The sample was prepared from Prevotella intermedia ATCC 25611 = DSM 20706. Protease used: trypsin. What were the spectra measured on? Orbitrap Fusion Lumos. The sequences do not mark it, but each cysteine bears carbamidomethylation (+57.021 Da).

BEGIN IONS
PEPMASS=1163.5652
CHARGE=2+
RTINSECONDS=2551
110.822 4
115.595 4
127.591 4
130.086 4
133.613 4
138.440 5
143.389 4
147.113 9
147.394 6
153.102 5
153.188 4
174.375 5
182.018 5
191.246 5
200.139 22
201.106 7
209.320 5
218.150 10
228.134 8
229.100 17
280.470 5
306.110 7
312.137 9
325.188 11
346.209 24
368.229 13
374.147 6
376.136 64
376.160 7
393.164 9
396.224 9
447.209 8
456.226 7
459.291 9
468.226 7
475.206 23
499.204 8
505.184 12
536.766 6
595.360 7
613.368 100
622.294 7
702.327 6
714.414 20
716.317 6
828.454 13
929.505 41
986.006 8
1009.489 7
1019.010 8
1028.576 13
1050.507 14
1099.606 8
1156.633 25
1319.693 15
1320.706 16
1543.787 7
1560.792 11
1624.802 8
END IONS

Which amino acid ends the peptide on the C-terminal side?
Lysine [K].

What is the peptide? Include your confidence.
NLPMM(ox)VGTM(ox)YGAVTNTPGLGAAK
Match confidence: 90%
Alternative assignments: NLPM(ox)MVGTM(ox)YGAVTNTPGLGAAK - 5%

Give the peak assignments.
130.09 y1-NH3
147.11 y1
200.14 a2
201.11 int. PM-CO
218.15 y2
228.13 b2
229.10 int. PM
306.11 int. GTM(ox)
325.19 b3
346.21 y4
376.14 int. PMM(ox)
396.22 int. PGLGA
456.23 b4
459.29 y5
475.21 int. PMM(ox)V
613.37 y7
702.33 b6
714.41 y8
828.45 y9
929.51 y10
1028.58 y11
1099.61 y12
1156.63 y13
1319.69 y14
1320.71 y14 13C
1560.79 y17-CH4SO
1624.80 y17

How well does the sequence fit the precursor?
A theoretical m/z of 1163.5656 puts the error at -0.4 ppm.

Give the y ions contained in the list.
y1, y2, y4, y5, y7, y8, y9, y10, y11, y12, y13, y14 and y17.

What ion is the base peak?
m/z 613.368, ion y7, the last 7 residues (PGLGAAK), charge 1+.

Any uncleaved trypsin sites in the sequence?
No missed cleavages.